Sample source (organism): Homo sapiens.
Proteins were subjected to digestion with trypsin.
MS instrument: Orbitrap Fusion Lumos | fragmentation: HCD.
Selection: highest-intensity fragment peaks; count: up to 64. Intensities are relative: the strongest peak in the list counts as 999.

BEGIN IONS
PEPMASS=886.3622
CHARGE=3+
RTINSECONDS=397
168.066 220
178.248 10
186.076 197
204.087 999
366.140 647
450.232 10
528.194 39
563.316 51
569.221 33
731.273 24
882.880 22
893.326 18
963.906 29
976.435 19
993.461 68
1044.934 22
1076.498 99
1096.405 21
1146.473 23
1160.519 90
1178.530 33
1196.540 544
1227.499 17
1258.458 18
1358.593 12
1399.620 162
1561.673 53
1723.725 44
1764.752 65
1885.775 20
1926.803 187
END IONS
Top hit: N(HexNAc5Hex4)NSDISSTR
Confidence: good, 90%
Other contenders: none found
Molecular formula: C101H169N19O63
Calculated mass: 2656.0605 Da
Matched intensity: 80%
Bonds covered: 2 of 8
Protein: Immunoglobulin heavy constant mu (IGHM, P01871)
Precursor neutral mass: 2656.065 Da
Stretches of unproven order: N1-D4, S6-R9
Interpreted peaks:
- HexNAc-2H2O, 168.066
- HexNAc-H2O, 186.076
- HexNAc, 204.087
- HexHexNAc, 366.140
- y4, 450.232
- Hex2HexNAc, 528.194
- y5, 563.316
- Y0, 993.461
- Y1, 1196.540
- Y2, 1399.620
- Y3, 1561.673
- Y4, 1723.725
- Y5, 1885.775